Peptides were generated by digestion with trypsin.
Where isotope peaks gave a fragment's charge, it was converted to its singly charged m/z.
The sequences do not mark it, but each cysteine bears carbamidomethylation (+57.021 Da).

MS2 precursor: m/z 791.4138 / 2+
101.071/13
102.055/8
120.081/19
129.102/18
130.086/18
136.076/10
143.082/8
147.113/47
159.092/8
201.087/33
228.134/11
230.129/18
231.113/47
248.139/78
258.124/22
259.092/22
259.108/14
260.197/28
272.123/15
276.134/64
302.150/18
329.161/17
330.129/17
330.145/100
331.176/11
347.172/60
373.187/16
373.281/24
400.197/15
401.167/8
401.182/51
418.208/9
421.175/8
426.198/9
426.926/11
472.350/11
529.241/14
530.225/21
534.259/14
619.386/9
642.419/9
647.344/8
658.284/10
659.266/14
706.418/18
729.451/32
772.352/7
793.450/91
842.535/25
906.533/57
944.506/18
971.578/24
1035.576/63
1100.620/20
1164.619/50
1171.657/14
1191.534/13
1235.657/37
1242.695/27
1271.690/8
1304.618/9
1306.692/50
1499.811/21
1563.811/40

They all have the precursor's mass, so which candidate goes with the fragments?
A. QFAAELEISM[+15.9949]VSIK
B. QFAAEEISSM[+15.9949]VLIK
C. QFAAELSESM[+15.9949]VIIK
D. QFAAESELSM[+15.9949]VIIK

B - QFAAEEISSM[+15.9949]VLIK.

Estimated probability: 99%
Labelled peaks: 101.07: a1, 102.06: immonium E, 120.08: immonium F, 129.10: y1-H2O, 130.09: y1-NH3, 143.08: int. AA, 147.11: y1, 201.09: int. AE, 248.14: a2, 258.12: b2-H2O, 259.09: int. EE, 259.11: b2-NH3, 260.20: y2, 272.12: int. AAE, 276.13: b2, 329.16: b3-H2O, 330.13: int. AEE, 330.15: b3-NH3, 347.17: b3, 373.28: y3, 400.20: b4-H2O, 401.17: int. AAEE, 401.18: b4-NH3, 418.21: b4, 421.18: int. SSM[+15.9949]V, 472.35: y4, 529.24: b5-H2O, 530.23: b5-NH3, 619.39: y5, 642.42: y6-CH4SO, 658.28: b6-H2O, 659.27: b6-NH3, 706.42: y6, 729.45: y7-CH4SO, 772.35: b7-NH3, 793.45: y7, 842.54: y8-CH4SO, 906.53: y8, 971.58: y9-CH4SO, 1035.58: y9, 1100.62: y10-CH4SO, 1164.62: y10, 1171.66: y11-CH4SO, 1191.53: b11-H2O, 1235.66: y11, 1242.70: y12-CH4SO, 1304.62: b12-H2O, 1306.69: y12